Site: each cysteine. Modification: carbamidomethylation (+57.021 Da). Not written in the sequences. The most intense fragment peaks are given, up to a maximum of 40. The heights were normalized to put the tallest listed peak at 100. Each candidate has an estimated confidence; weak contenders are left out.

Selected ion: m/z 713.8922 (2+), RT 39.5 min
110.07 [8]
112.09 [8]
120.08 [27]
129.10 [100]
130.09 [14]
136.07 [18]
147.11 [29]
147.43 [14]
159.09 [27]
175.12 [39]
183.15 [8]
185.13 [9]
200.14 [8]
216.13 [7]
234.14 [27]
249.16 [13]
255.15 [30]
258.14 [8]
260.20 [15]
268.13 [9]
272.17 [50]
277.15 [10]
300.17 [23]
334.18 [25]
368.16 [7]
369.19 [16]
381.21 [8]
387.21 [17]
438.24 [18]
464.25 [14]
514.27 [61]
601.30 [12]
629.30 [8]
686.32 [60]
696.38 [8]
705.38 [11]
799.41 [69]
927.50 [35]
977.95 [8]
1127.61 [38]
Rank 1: WLSLKLGDAGNPR
Certainty: very high
PTMs: none; Formula: C64H103N19O18; Precursor mass error: -2.1 ppm; Explained intensity: 55%; Bond coverage: 9 of 12; Stretches of unproven order: W1-L2, A9-N11
Ion assignments:
110.07 [8] unassigned
112.09 [8] Imm-R-NH3
120.08 [27] unassigned
129.10 [100] unassigned
130.09 [14] unassigned
136.07 [18] unassigned
147.11 [29] unassigned
147.43 [14] unassigned
159.09 [27] Imm-W
175.12 [39] y1
183.15 [8] unassigned
185.13 [9] unassigned
200.14 [8] unassigned
216.13 [7] unassigned
234.14 [27] unassigned
249.16 [13] unassigned
255.15 [30] y2-NH3
258.14 [8] unassigned
260.20 [15] unassigned
268.13 [9] unassigned
272.17 [50] y2
277.15 [10] unassigned
300.17 [23] b2
334.18 [25] unassigned
368.16 [7] unassigned
369.19 [16] b3-H2O
381.21 [8] unassigned
387.21 [17] b3
438.24 [18] unassigned
464.25 [14] y9²⁺
514.27 [61] y5
601.30 [12] unassigned
629.30 [8] y6
686.32 [60] y7
696.38 [8] unassigned
705.38 [11] precursor-NH3²⁺
799.41 [69] y8
927.50 [35] y9
977.95 [8] unassigned
1127.61 [38] y11

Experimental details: Sample conditions: run type: standard. Fragmented by HCD. These are synthetic peptides, not a digest.